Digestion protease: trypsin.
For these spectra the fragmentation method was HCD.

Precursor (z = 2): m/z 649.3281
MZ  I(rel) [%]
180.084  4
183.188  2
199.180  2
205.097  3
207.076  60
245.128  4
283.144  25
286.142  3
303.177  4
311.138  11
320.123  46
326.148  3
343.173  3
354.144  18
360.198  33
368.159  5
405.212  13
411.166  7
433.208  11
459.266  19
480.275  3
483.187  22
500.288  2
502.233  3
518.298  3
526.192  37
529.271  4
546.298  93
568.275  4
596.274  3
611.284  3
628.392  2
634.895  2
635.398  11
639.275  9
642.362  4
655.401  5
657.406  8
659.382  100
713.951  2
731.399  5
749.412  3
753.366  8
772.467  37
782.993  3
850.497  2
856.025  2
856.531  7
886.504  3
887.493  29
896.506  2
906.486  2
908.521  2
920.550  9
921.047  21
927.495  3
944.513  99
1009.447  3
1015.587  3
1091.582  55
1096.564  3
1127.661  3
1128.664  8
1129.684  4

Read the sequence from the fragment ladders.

The precursor's neutral mass is 1296.642 Da, given m/z 649.3281 and charge 2+.

y ladder, read from the C-terminal end, beginning with water plus a proton (19.018):
y2 303.177: +284.159 = a gap that fits Q + R (order open)
y3 360.198: +57.021 = G
y4 459.266: +99.068 = V
y5 546.298: +87.032 = S
y6 659.382: +113.084 = L/I
y7 772.467: +113.085 = L/I
y8 887.493: +115.026 = D
y9 944.513: +57.020 = G
y10 1091.582: +147.069 = F
Interval from the last y ion to the full peptide (MH+): 206.07 = Y with the terminal +43.01

In the b series, reading runs from the N-terminus and begins at a proton (1.007):
b1 207.076: +206.069 = Y with the terminal +43.01
b2 354.144: +147.068 = F
b3 411.166: +57.022 = G
b4 526.192: +115.026 = D
b5 639.275: +113.083 = L/I

Partial sequence: [+43.0058]-YFGDLLSVG(284.159 Da). Leu and Ile weigh the same, so both are written L.

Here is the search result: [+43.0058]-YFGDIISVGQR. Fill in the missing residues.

284.159 Da is QR, whose residues add up to 284.160.
The whole peptide comes to 1296.646 Da, against 1296.642 measured.

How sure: secure
Marked peaks: 303.177: y2, 360.198: y3, 459.266: y4, 546.298: y5, 659.382: y6, 772.467: y7, 887.493: y8, 944.513: y9, 1091.582: y10, 207.076: b1, 354.144: b2, 411.166: b3, 526.192: b4, 639.275: b5, 343.173: y3-NH3, 529.271: y5-NH3, 642.362: y6-NH3, 927.495: y9-NH3, 326.148: a2, 611.284: a5, 205.097: FG internal, 286.142: GDI internal, 320.123: FGD internal, 433.208: FGDI internal